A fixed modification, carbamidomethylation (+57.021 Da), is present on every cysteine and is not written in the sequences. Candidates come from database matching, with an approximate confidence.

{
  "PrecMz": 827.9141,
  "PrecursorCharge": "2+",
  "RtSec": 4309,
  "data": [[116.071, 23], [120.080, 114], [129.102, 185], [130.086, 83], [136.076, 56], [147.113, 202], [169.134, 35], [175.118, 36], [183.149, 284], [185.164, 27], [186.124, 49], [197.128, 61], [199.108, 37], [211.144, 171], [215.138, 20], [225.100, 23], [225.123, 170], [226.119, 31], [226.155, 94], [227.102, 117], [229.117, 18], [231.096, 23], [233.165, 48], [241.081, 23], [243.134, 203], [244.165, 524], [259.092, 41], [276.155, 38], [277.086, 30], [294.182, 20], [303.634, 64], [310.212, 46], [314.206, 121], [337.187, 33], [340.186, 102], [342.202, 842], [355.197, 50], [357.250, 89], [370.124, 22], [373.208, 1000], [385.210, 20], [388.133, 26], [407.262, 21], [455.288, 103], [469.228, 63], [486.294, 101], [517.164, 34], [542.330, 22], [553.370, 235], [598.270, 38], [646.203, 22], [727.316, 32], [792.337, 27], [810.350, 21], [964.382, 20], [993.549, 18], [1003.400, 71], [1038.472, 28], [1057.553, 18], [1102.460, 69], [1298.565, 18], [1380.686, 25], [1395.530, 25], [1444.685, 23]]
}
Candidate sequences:
1. PLEEEEM(ox)EVPVLPK (prob. 99%)
Calculated monoisotopic mass: 1653.8171 Da
Error: -2.1 ppm
Cleavages seen: 10 of 13
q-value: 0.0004
Protein match: Nuclear pore complex protein Nup153 (NUP153, P49790)
Protein's organism: Homo sapiens
Measured neutral mass: 1653.814 Da
Order taken from the database: P1-L2, M7-E8, P10-V11
Fragment annotation: 129.102 = y1-H2O; 130.086 = y1-NH3; 147.113 = y1; 183.149 = a2; 211.144 = b2; 226.155 = y2-H2O; 244.165 = y2; 310.212 = int(PVL); 340.186 = b3; 357.250 = y3; 370.124 = int(EEE-H2O); 388.133 = int(EEE); 407.262 = int(PVLP); 469.228 = b4; 553.370 = y5; 598.270 = b5; 727.316 = b6; 810.350 = b7-CH4SO; 1003.400 = b8; 1057.553 = y9; 1102.460 = b9; 1380.686 = y12-CH4SO; 1444.685 = y12

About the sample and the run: Organisms in this study: Caenorhabditis elegans and Homo sapiens. Protein digestion was performed with trypsin. Fragmentation: HCD; instrument: Q Exactive HF.